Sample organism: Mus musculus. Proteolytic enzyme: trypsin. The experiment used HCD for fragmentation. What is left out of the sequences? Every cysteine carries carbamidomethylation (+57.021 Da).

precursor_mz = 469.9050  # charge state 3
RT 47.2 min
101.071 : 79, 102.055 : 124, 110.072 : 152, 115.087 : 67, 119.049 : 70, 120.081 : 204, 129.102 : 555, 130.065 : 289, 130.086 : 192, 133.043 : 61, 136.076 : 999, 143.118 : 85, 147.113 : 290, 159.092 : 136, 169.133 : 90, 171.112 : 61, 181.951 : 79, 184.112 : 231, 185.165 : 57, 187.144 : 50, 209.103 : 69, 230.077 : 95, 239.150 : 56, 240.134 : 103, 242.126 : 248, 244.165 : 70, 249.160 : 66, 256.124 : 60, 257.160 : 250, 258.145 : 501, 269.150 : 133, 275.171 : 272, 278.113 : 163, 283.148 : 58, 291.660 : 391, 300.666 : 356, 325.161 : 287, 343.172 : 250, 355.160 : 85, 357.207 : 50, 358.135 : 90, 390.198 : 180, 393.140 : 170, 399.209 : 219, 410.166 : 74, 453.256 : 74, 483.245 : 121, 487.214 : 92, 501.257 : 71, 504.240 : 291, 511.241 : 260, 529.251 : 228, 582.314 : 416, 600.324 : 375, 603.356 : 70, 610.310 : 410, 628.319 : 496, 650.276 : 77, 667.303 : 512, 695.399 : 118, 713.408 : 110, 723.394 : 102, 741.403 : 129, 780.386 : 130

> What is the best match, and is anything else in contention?
EGRWVIYNDQK
Confidence: almost certain, 99%
Alternative assignments: none

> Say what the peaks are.
imm. Y = 136.076; y1-H2O = 129.102; y5 = 667.303; y2-NH3 = 258.145; b5 = 628.319; b5-H2O = 610.310; a5 = 600.324; y4 = 504.240; y1 = 147.113; b3-H2O = 325.161; y2 = 275.171; b4-H2O = 511.241; y2-H2O = 257.160; b3 = 343.172; b4 = 529.251; y1-NH3 = 130.086; y3 = 390.198; int YND = 393.140; int YN = 278.113; imm. W = 159.092; y6 = 780.386; b6 = 741.403; a1 = 102.055; a6 = 713.408; b6-H2O = 723.394; int ND = 230.077; y4-NH3 = 487.214; int NDQ = 358.135; imm. Q = 101.071; y5-NH3 = 650.276; a4 = 501.257; b4-H2O^2+ = 256.124

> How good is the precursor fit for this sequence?
Calculated m/z: 469.9054; error: -0.8 ppm.